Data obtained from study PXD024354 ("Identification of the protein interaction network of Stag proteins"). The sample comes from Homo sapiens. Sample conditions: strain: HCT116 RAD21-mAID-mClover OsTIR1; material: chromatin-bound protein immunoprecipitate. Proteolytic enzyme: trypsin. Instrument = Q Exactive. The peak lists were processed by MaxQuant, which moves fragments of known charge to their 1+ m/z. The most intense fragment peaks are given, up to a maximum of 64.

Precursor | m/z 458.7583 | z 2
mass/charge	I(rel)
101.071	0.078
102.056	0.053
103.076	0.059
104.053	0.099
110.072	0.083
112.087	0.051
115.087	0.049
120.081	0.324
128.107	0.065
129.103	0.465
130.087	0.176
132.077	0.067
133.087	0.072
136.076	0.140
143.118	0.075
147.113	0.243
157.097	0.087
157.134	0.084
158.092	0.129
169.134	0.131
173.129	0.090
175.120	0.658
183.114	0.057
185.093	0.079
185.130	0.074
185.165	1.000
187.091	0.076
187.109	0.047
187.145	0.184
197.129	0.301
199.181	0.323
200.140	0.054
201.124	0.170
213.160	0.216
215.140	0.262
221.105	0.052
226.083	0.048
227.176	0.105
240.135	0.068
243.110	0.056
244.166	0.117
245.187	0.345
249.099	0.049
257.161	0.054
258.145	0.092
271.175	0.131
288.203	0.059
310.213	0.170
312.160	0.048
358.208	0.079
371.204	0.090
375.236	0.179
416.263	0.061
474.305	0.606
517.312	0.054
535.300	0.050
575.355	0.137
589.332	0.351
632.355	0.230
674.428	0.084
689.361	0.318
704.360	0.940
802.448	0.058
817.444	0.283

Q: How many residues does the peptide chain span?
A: The peptide is 8 residues long.

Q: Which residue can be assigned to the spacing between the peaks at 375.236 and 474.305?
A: Gap of 99.069 observed, consistent with residue mass 99.068 for valine (V).

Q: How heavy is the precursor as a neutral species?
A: Take the m/z, subtract 1.00728, multiply what remains by 2, and you get 915.502 Da.

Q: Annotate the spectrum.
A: 175.12 -> y1, 288.20 -> y2, 375.24 -> y3, 474.31 -> y4, 589.33 -> y5, 704.36 -> y6, 817.44 -> y7, 213.16 -> b2, 158.09 -> y1-NH3, 271.18 -> y2-NH3, 358.21 -> y3-NH3, 185.17 -> a2, 173.13 -> internal-SI-CO, 183.11 -> internal-SI-H2O, 187.11 -> internal-VS, 201.12 -> internal-SI, 112.09 -> immonium R-NH3

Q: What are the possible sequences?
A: VLDDVSIR (near certain, 99%)

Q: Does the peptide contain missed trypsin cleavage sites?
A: No site was missed.